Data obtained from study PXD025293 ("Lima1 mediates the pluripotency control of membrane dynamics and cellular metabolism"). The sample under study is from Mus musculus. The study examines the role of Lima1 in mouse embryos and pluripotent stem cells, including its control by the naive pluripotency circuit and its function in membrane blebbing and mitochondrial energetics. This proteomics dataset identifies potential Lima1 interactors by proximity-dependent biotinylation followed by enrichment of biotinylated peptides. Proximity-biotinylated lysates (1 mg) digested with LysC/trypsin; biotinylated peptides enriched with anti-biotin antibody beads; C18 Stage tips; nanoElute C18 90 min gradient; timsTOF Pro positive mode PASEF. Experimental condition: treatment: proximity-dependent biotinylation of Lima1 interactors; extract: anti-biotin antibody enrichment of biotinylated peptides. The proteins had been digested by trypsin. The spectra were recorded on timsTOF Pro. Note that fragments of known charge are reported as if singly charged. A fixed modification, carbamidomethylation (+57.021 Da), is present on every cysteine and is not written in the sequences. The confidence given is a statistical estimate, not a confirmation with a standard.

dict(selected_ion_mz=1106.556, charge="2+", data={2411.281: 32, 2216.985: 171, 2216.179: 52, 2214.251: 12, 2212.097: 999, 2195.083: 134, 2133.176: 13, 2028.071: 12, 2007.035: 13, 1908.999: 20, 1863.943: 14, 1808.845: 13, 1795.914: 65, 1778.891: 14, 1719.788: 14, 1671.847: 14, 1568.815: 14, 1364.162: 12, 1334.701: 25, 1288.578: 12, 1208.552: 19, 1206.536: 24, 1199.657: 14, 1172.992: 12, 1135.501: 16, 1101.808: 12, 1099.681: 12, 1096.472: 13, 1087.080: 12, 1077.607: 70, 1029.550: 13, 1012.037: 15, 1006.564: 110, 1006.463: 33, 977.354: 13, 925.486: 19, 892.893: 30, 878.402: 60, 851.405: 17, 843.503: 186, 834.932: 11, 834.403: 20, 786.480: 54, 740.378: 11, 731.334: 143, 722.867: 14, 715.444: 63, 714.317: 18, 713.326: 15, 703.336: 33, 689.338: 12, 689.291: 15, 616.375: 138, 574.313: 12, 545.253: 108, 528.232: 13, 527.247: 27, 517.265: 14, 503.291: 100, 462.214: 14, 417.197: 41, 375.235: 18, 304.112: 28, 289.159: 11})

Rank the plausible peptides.
  TSDIQWFQEAYGAVIQTVR (0.99)

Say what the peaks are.
2212.10 = p; 843.50 = y8; 731.33 = b6; 616.38 = y5; 1006.56 = y9; 545.25 = b5; 503.29 = y4; 1077.61 = y10; 1795.91 = y15; 715.44 = y6; 878.40 = b7; 786.48 = y7; 417.20 = b4; 1006.46 = b8; 703.34 = a6; 304.11 = b3; 527.25 = b5-H2O; 1334.70 = y12; 1206.54 = b10; 1909.00 = y16; 375.24 = y3; 1135.50 = b9; 713.33 = b6-H2O; 1778.89 = y15-NH3; 462.21 = QWF internal; 528.23 = b5-NH3

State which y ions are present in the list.
y3, y4, y5, y6, y7, y8, y9, y10, y12, y15 and y16.

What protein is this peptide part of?
Phosphomevalonate kinase (Pmvk, Q9D1G2), residues 112 to 130.